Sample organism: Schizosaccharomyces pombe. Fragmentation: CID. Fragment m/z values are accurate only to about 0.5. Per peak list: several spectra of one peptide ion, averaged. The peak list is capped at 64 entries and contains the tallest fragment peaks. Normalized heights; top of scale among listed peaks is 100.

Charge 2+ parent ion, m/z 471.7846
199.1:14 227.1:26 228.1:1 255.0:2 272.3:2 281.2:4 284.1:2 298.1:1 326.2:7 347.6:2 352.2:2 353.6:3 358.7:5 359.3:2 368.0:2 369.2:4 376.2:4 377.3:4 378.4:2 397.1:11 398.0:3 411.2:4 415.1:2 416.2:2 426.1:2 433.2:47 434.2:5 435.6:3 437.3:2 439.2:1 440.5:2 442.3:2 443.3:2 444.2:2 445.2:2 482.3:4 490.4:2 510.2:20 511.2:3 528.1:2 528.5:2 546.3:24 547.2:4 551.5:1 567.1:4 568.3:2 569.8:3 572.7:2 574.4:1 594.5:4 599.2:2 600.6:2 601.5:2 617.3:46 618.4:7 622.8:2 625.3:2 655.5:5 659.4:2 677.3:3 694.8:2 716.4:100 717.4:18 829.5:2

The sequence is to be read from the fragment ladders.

A precursor at m/z 471.7846 with charge 2+ means a neutral mass of 941.555 Da.

y series, read from the C-terminus, starting from water plus a proton (19.018):
y ion 376.2: +357.2 = an open gap
y ion 433.2: +57.0 = G
y ion 546.3: +113.1 = L/I
y ion 617.3: +71.0 = A
y ion 716.4: +99.1 = V
y ion 829.5: +113.1 = L/I
Difference between MH+ and the last y ion: 113.1 = L/I

b series from the N-terminal end, starting value H+ (1.007):
b2 227.1: +226.1 = a gap that fits E + P, or L/I + L/I (order open)
b3 326.2: +99.1 = V
b4 397.1: +70.9 = A
b5 510.2: +113.1 = L/I

Sequence with mass gaps: LLVALG[gap 357.2]. I and L are not distinguished.

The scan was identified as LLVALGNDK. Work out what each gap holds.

357.2 = NDK (calculated 357.165)
The whole peptide comes to 941.555 Da, against 941.555 measured.

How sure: very high, 99%
Annotated peaks: 199.1 -> a2 | 227.1 -> b2 | 326.2 -> b3 | 358.7 -> y7 2+ | 376.2 -> y3 | 397.1 -> b4 | 398.0 -> b4 isotope | 433.2 -> y4 | 434.2 -> y4 isotope | 482.3 -> a5 | 510.2 -> b5 | 511.2 -> b5 isotope | 546.3 -> y5 | 547.2 -> y5 isotope | 599.2 -> y6-H2O | 617.3 -> y6 | 618.4 -> y6 isotope | 716.4 -> y7 | 717.4 -> y7 isotope | 829.5 -> y8